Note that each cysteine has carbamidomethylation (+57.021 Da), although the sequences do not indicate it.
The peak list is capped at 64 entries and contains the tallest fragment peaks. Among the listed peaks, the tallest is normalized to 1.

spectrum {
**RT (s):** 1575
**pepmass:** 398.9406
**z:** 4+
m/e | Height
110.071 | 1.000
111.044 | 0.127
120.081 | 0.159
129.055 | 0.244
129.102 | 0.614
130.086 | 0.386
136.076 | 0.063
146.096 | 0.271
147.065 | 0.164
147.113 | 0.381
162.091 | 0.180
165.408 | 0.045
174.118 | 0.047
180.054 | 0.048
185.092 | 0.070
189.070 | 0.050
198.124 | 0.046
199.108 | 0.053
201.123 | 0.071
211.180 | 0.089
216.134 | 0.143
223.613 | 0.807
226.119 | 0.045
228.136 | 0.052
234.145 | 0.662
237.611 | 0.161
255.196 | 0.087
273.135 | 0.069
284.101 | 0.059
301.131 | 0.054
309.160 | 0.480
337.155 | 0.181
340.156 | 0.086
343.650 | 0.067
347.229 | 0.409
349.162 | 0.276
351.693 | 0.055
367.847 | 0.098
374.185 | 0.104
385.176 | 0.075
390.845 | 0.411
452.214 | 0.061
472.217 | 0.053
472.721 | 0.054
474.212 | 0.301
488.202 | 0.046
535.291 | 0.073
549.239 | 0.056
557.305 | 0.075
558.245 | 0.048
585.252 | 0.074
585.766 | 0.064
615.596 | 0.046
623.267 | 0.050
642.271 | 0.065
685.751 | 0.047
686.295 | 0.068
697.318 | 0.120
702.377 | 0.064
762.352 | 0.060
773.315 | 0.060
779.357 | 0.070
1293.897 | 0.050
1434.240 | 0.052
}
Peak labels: y1 147.113, y2 234.145, y3 347.229, y3++ 174.118, y5 535.291, y7 779.357, b2 337.155, b3 474.212, b3++ 237.611, b5 686.295, b5++ 343.650, b7++ 472.217, b9++ 558.245, y1-H2O 129.102, y1-NH3 130.086, y2-H2O 216.134, b9-H2O++ 549.239, a1 146.096, a2 309.160, internal GM 189.070, internal LS 201.123, internal YH-CO 273.135, internal YH 301.131, internal DKED 488.202, internal PDKED 585.252, internal PDKEDG 642.271, immonium H 110.071, immonium F 120.081, immonium Y 136.076, b7++ iso1 472.721
ID: (+26.02)-FYHPDKEDGMLSK
Posterior probability: 85%
Other contenders: another sequence or form (prob. 15%)
PTMs: an acetaldehyde adduct on the N-terminus; Mass error: -0.5 ppm; Matched intensity: 61%; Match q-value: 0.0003; Taxon: Bos taurus; Residues whose order the peaks leave open: F1-Y2, P4-D5

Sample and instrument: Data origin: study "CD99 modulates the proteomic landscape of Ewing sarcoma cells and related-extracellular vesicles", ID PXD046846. Sample: Homo sapiens. Conditions of this sample: strain: TC-71; material: extracellular vesicles from cell culture medium; health: Ewing sarcoma; medium: IMDM with 10% vesicle-depleted fetal bovine serum; time: 24 h conditioning; extract: RIPA lysate, tryptic digest. enzyme=trypsin. Acquired on Q Exactive.